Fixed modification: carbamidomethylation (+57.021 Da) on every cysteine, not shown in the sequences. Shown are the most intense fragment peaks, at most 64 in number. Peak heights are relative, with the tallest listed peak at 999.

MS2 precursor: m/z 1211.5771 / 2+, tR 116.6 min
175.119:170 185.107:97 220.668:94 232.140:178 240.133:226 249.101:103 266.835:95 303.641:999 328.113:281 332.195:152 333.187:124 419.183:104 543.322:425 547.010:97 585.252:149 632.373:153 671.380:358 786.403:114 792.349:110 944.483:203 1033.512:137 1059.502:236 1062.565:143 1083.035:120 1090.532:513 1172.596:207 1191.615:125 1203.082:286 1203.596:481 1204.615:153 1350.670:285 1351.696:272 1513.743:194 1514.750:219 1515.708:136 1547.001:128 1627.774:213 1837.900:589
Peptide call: LAFAEEVM(ox)DDILDSADQPLTGR
Conf.: 99%
Other possibilities: none close
Mods: oxidation on M8
Molecular formula: C103H164N26O39S
Calculated mass: 2421.1370 Da
Intensity explained: 27%
Bonds covered: 11 of 21
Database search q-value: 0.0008
Order not fixed by the main ion series: L1-F3, A4-M8, D9-I11, S14-A15, P18-L19
Fragment annotation: 175.12 (y1), 232.14 (y2), 333.19 (y3), 543.32 (y5), 671.38 (y6), 786.40 (y7), 944.48 (y9), 1059.50 (y10), 1172.60 (y11), 1515.71 (y14), 332.20 (b3)

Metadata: The study covers Caenorhabditis elegans and Homo sapiens. Enzyme used for proteolysis: trypsin. Acquisition details: instrument Q Exactive HF, fragmentation HCD.